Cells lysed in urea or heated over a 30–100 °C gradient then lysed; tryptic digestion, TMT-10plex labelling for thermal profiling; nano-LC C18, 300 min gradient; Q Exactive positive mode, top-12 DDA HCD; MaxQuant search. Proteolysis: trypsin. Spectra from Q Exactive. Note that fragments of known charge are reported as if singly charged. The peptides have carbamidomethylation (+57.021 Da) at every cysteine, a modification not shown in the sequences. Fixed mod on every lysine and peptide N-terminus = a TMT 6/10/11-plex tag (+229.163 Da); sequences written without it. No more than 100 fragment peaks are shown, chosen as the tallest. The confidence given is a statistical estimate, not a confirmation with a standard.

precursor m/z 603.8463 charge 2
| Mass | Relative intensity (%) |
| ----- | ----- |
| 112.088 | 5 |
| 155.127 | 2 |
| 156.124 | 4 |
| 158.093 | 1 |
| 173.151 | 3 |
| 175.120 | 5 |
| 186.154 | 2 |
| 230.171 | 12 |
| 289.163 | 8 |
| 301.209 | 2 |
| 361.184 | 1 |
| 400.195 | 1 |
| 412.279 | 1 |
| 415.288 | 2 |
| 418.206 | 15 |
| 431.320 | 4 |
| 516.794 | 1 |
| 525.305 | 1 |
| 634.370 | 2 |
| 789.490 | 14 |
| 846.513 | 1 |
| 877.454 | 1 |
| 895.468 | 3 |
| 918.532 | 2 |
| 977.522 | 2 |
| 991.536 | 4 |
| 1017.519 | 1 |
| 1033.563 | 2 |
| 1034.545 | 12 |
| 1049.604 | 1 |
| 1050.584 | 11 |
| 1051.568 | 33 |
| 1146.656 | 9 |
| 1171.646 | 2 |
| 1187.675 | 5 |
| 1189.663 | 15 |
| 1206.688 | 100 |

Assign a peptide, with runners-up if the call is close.
SKDEGGR
Match confidence: 85%

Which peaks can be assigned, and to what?
1206.688 -> parent | 418.206 -> y4 | 789.490 -> b3 | 230.171 -> tag ion | 289.163 -> y3 | 175.120 -> y1 | 112.088 -> R-NH3 immonium | 918.532 -> b4 | 400.195 -> y4-H2O | 158.093 -> y1-NH3 | 516.794 -> b6++

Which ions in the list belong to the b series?
b3, b4 and b6.

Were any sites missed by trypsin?
Yes, 1; the enzyme did not cut after K2.